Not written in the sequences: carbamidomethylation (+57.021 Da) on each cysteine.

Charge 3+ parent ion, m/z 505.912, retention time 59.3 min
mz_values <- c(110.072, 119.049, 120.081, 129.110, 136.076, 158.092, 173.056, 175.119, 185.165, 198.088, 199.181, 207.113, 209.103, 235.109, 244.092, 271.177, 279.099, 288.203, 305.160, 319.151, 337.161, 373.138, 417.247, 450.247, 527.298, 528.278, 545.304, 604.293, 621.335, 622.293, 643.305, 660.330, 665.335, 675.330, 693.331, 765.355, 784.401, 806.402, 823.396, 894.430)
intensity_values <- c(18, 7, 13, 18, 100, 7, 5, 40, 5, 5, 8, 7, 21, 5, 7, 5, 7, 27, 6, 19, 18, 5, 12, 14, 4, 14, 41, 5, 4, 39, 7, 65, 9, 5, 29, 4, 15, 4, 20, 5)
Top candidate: HAQLGDAYDQEIR
Probability correct: 0.99
Competing matches: none
Elemental formula: C64H98N20O23
Backbone bonds with an ion: 10 of 12
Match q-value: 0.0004
Source protein: Neurofilament medium polypeptide (NEFM, P07197)
Location: 143-155
Stretches of unproven order: H1-A2, G5-D6
Assignments:
mz,ion
110.072,imm H
136.076,imm Y
158.092,y1-NH3+
173.056,internal-GD
175.119,y1+
207.113,internal-AY-CO
209.103,b2+
235.109,internal-AY
244.092,internal-DQ
271.177,y2-NH3+
279.099,internal-YD
288.203,y2+
319.151,b3-H2O+
337.161,b3+
373.138,internal-DQE
417.247,y3+
450.247,b4+
527.298,y4-H2O+
528.278,y4-NH3+
545.304,y4+
622.293,b6+
643.305,y5-NH3+
660.330,y5+
665.335,a7+
693.331,b7+
823.396,y6+
894.430,y7+

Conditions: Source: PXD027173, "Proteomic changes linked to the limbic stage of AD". The sample derives from Homo sapiens. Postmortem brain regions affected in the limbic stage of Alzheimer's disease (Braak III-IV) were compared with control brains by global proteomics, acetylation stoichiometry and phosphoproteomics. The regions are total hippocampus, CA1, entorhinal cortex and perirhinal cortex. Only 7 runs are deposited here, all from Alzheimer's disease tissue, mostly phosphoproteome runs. Experimental condition: material: brain tissue, entorhinal cortex; clinical group: Alzheimer's disease (Braak stage III-IV); extract: NAS-d3 chemical acetylation, unenriched peptides (global proteome and acetylome). Enzyme used for proteolysis: trypsin. Fragmentation was carried out by HCD, with Q Exactive HF as the instrument.